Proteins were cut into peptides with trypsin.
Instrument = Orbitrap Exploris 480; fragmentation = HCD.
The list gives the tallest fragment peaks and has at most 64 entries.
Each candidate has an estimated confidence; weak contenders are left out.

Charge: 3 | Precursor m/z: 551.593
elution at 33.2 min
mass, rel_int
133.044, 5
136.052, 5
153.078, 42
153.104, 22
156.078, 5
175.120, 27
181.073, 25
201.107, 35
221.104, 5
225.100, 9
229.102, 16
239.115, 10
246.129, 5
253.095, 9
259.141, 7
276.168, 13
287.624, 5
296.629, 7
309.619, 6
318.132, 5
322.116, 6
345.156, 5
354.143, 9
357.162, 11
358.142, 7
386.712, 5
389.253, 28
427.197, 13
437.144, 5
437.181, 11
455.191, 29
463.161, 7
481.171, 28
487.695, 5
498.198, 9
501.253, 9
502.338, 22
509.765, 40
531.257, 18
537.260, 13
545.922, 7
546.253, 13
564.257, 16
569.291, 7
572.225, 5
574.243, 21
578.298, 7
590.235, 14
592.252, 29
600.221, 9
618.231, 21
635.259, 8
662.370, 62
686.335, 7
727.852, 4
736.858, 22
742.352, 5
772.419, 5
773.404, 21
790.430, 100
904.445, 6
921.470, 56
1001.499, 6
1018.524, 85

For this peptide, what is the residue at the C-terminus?
Arginine, i.e. R.

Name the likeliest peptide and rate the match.
[Carbamyl]-HTTDHPMQC[Carbamidomethyl]ILTR - 90%

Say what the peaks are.
immonium C(cam): 133.04
a1: 153.08
y1: 175.12
b1: 181.07
internal PM-CO: 201.11
internal DH-CO: 225.10
internal PM: 229.10
internal DH: 253.10
y2-NH3: 259.14
y2: 276.17
b5 2+: 318.13
internal TDH: 354.14
internal PMQ: 357.16
y6-H2O 2+: 386.71
y3: 389.25
internal TTDH: 455.19
b8-NH3 2+: 487.70
b4: 498.20
y8-NH3 2+: 501.25
y4: 502.34
y8 2+: 509.77
p-NH3 3+: 545.92
p-NH3 3+ M+1: 546.25
y9-H2O 2+: 569.29
y9 2+: 578.30
b5: 635.26
y5: 662.37
y11 2+: 686.34
y12-H2O 2+: 727.85
y12 2+: 736.86
y6-H2O: 772.42
y6-NH3: 773.40
y6: 790.43
y7-NH3: 904.45
y7: 921.47
y8-NH3: 1001.50
y8: 1018.52

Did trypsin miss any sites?
None present.

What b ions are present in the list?
b1, b4 and b5.

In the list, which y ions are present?
y1, y2, y3, y4, y5, y6, y7, y8, y9, y11 and y12.